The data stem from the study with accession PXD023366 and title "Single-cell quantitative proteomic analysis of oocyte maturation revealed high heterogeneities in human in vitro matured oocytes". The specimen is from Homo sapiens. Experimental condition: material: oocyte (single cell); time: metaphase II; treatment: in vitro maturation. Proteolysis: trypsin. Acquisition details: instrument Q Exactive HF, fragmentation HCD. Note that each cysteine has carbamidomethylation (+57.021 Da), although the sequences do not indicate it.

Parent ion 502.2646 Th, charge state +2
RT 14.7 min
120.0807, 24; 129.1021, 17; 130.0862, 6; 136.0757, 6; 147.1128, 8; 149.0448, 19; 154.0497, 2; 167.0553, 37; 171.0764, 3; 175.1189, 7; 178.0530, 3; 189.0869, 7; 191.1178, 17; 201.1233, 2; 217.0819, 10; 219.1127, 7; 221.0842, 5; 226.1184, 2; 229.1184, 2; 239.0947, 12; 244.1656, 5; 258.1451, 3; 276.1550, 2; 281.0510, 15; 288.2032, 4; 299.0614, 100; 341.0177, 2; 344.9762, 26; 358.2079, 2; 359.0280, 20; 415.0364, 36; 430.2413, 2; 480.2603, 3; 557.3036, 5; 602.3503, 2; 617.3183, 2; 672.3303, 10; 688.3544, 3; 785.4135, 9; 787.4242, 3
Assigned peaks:
  120.08 immonium F
  129.10 y1-18
  130.09 y1-17
  147.11 y1
  191.12 a2
  219.11 b2
  244.17 y2
  358.21 y3
  557.30 y5
  672.33 y6
  785.41 y7
Top candidate: AFLDAQNPK - 99%
PTMs: none
Formula: C45H70N12O14
Calculated monoisotopic mass: 1002.5134 Da
Precursor error: +1.2 ppm
Bonds covered: 6 of 8
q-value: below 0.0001
Observed mass: 1002.515 Da
Residues the ladder does not order: A1-F2, A5-Q6